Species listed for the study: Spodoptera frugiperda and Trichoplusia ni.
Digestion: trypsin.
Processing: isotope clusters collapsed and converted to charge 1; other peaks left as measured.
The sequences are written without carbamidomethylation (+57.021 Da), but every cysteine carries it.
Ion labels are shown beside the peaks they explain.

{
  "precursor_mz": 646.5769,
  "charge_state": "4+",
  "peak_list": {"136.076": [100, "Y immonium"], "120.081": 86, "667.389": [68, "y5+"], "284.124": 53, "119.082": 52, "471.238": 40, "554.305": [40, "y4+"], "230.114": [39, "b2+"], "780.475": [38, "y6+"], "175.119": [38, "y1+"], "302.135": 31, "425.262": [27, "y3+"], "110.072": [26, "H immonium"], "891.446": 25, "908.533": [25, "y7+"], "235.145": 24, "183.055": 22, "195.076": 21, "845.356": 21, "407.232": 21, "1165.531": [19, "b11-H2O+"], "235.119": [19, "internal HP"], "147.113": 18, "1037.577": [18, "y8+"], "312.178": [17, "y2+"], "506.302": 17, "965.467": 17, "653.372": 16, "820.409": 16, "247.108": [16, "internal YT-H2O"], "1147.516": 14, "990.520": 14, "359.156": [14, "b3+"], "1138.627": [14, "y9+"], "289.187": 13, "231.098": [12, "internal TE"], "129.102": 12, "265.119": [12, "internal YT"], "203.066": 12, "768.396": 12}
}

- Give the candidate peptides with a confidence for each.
  #1 TQELGHPM(ox)ATTVYTEQLLELHR: 0.99

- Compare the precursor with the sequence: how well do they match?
  The mass error is -0.5 ppm, as the calculated m/z is 646.5772.